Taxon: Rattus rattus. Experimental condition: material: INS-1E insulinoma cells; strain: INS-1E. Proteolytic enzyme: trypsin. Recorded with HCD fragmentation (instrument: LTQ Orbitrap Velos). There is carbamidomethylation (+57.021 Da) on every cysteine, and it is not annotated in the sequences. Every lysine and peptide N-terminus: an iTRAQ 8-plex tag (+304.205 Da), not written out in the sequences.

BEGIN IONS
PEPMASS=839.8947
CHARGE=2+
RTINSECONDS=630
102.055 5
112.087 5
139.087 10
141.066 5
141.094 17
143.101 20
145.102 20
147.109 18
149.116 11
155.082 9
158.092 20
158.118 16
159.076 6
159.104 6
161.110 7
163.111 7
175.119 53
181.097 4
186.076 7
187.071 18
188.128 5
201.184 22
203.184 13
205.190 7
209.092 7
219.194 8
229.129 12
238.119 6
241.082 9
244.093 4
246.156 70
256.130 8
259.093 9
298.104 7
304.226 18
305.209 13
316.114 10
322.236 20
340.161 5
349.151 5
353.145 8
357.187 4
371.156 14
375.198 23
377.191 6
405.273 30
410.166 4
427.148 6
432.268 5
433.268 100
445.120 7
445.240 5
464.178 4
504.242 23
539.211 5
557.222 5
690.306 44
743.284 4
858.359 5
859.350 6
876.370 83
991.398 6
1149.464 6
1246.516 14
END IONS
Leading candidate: QPGTDGEGEEEAR, probability 99%
Elemental formula: C60[13C]7H107N20[15N]O29
Monoisotopic mass: 1677.7749 Da
Explained intensity: 67%
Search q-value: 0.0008
Neutral mass: 1677.775 Da
Explained peaks: immonium E (102.055), immonium R-NH3 (112.087), internal-GT-H2O (141.066), internal-PG (155.082), y1-NH3 (158.092), internal-GT (159.076), y1 (175.119), internal-GE (187.071), y2-NH3 (229.129), internal-PGT-H2O (238.119), internal-EE-H2O (241.082), internal-GEG (244.093), y2 (246.156), internal-PGT (256.130), internal-EE (259.093), internal-EGE-H2O (298.104), whole tag (305.209), internal-EGE (316.114), y3-H2O (357.187), internal-PGTD (371.156), y3 (375.198), a1 (405.273), b1 (433.268), y4 (504.242), internal-PGTDGE (557.222), y6 (690.306), y8-H2O (858.359), y8-NH3 (859.350), y8 (876.370), y9 (991.398), y11 (1149.464), y12 (1246.516)